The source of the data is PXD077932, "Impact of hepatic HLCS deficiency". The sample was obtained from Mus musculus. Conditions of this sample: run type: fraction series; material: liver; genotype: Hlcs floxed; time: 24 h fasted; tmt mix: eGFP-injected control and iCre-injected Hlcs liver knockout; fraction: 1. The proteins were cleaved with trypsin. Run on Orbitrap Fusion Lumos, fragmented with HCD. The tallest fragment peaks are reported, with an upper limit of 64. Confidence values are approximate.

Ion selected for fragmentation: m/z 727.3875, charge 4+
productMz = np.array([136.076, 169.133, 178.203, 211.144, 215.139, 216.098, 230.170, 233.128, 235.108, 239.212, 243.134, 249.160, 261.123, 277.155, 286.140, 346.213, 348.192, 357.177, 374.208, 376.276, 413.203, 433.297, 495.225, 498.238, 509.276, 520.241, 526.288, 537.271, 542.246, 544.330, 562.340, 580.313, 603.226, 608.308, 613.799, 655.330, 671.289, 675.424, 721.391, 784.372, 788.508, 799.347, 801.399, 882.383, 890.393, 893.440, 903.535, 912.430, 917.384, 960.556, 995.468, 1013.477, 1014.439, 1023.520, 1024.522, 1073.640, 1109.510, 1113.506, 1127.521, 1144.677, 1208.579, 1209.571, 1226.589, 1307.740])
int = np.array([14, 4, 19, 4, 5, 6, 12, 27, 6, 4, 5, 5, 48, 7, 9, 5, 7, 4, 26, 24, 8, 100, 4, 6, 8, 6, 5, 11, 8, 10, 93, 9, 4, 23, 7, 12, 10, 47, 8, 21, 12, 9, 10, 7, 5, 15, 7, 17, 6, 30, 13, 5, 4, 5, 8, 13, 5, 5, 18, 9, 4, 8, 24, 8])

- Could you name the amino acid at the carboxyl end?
  It is lysine (K).

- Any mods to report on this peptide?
  Yep: a TMT 6/10/11-plex tag on K24.

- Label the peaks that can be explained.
  376.276 → y1 +K(+229.16)
433.297 → y2 +G
562.340 → y3 +E
675.424 → y4 +L
788.508 → y5 +I
903.535 → y6 +D
960.556 → y7 +G
1073.640 → y8 +I
1144.677 → y9 +A
1307.740 → y10 +Y
211.144 → b2 +IP
526.288 → b5 +VTD
655.330 → b6 +E
784.372 → b7 +E
912.430 → b8 +Q
1013.477 → b9 +T
1127.521 → b10 +N
1226.589 → b11 +V
544.330 → y3-H2O
995.468 → b9-H2O
1109.510 → b10-H2O
1208.579 → b11-H2O
1209.571 → b11-NH3
215.139 → internal LE-CO
216.098 → internal TN
233.128 → internal PY-CO
235.108 → internal YA
243.134 → internal LE
249.160 → internal YI-CO
261.123 → internal PY
277.155 → internal YI
286.140 → internal IGD
348.192 → internal IYA
357.177 → internal AIGD
374.208 → internal PYI
413.203 → internal PVTD
537.271 → internal PYIY
542.246 → internal PVTDE
608.308 → internal PYIYA
671.289 → internal PVTDEE
721.391 → internal PYIYAI
136.076 → imm Y
230.170 → whole tag

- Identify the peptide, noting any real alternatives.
  IPVTDEEQTNVPYIYAIGDILEGK(+229.16)
Reliability: near certain

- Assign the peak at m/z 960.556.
  The ion y7 accounts for m/z 960.556: the last 7 residues (GDILEGK), charge 1+.

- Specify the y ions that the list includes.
  y1, y2, y3, y4, y5, y6, y7, y8, y9 and y10.

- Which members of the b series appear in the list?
  b2, b5, b6, b7, b8, b9, b10 and b11.

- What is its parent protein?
  Thioredoxin reductase 1, cytoplasmic (Txnrd1, Q9JMH6), residues 430 to 453.